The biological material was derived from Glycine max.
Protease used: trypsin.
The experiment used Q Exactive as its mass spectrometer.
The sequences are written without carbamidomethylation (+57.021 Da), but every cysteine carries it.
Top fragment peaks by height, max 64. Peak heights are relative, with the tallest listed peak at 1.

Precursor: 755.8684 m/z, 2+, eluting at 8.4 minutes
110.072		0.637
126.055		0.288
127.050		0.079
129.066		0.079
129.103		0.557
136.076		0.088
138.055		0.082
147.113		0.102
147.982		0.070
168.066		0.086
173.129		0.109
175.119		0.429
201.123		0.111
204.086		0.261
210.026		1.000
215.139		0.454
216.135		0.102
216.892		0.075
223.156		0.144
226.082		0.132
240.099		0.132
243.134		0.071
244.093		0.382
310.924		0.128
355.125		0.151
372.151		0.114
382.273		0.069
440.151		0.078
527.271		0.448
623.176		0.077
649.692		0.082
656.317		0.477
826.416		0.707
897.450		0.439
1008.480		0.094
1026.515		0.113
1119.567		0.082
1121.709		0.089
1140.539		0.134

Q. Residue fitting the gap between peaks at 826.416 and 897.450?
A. Observed difference: 71.034. Matching residue: alanine (A). Residue mass: 71.037.

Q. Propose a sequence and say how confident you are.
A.
1) LEQDQAAVESHQR (near certain, 99%)

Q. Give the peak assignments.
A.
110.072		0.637 H immonium
126.055		0.288 ?
127.050		0.079 ?
129.066		0.079 ?
129.103		0.557 ?
136.076		0.088 ?
138.055		0.082 ?
147.113		0.102 ?
147.982		0.070 ?
168.066		0.086 ?
173.129		0.109 ?
175.119		0.429 y(1)
201.123		0.111 ?
204.086		0.261 ?
210.026		1.000 ?
215.139		0.454 a(2)
216.135		0.102 ?
216.892		0.075 ?
223.156		0.144 ?
226.082		0.132 ?
240.099		0.132 ?
243.134		0.071 b(2)
244.093		0.382 int. QD
310.924		0.128 ?
355.125		0.151 ?
372.151		0.114 int. QDQ
382.273		0.069 ?
440.151		0.078 ?
527.271		0.448 y(4)
623.176		0.077 ?
649.692		0.082 ?
656.317		0.477 y(5)
826.416		0.707 y(7)
897.450		0.439 y(8)
1008.480		0.094 y(9)-NH3
1026.515		0.113 ?
1119.567		0.082 ?
1121.709		0.089 ?
1140.539		0.134 y(10)

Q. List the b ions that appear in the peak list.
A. b2.

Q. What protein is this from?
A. acetyl-CoA C-acyltransferase (LOC547735, Q6TXD0), residues 216 to 228.